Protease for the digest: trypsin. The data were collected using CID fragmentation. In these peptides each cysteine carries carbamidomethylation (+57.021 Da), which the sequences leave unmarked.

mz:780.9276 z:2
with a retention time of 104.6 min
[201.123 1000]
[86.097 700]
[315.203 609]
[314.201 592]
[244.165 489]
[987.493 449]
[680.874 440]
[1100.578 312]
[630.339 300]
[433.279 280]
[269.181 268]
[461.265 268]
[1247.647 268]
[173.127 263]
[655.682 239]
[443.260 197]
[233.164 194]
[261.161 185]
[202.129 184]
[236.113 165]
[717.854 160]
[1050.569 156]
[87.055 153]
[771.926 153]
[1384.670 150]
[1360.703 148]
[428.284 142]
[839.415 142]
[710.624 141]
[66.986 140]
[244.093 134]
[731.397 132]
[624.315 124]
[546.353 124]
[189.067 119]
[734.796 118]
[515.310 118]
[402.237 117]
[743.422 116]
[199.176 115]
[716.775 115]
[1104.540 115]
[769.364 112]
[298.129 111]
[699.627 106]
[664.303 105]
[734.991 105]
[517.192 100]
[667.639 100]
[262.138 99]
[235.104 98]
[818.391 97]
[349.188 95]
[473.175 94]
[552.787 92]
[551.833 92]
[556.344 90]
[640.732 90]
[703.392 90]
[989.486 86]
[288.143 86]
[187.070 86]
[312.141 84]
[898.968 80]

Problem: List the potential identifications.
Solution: SIIFIDELDSIAPK
ID confidence: 0.99

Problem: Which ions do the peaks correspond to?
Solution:
86.097 imm(L/I)
173.127 a2
201.123 b2
202.129 b2 M+1
244.165 y2
315.203 y3
428.284 y4
443.260 b4-H2O
515.310 y5
556.344 b5-H2O
630.339 y6
680.874 y12 2+
743.422 y7
771.926 precursor-H2O 2+
987.493 y9
1100.578 y10
1247.647 y11